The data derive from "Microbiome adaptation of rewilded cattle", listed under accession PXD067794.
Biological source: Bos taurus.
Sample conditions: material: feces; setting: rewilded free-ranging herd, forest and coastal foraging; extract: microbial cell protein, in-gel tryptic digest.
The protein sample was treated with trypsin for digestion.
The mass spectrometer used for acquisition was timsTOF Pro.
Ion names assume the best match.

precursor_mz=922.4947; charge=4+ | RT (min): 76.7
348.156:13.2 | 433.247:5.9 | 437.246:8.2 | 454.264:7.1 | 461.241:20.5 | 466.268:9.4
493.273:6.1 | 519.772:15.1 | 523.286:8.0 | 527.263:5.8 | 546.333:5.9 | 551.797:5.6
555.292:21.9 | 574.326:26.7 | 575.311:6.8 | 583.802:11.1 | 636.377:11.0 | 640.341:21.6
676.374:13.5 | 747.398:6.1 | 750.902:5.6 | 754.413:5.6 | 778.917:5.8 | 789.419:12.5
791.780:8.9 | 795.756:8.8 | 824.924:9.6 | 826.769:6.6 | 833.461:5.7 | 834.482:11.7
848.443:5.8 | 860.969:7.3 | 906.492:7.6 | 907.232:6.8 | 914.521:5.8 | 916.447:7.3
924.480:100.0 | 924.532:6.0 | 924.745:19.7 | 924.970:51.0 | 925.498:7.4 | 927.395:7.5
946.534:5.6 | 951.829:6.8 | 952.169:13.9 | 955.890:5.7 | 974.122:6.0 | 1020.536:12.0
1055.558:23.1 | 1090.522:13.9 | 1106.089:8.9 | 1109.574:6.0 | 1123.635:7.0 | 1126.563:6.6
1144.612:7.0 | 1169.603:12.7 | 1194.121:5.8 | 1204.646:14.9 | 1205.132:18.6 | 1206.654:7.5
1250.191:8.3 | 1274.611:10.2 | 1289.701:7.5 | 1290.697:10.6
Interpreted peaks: 1055.558 y20 2+, 555.292 b12 2+, 640.341 b14 2+, 519.772 b11 2+, 1204.646 y23 2+, 952.169 y28 3+ iso1, 1090.522 y9, 789.419 b17 2+, 1020.536 b11-H2O, 834.482 b9, 583.802 b13 2+, 1290.697 b28-NH3 2+, 795.756 b26 3+, 437.246 b4, 906.492 p-CH4SO 4+, 1289.701 y25 2+, 860.969 y15-H2O 2+, 951.829 y28 3+, 1109.574 b12, 833.461 b27 3+, 750.902 y13 2+
Suggested sequence: HVTVIGGGLM[Oxidation]GAGIAQVAAATGHTVVLVDQTEDILEK (confidence 0.90)
Mods: oxidation on M10; Elemental formula: C160H268N44O53S; Cleavages seen: 11 of 36; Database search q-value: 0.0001; Neutral mass: 3685.950 Da; Order taken from the database: H1-V4, I5-L9, M10-G11, A15-V17, A18-T24, D29-K37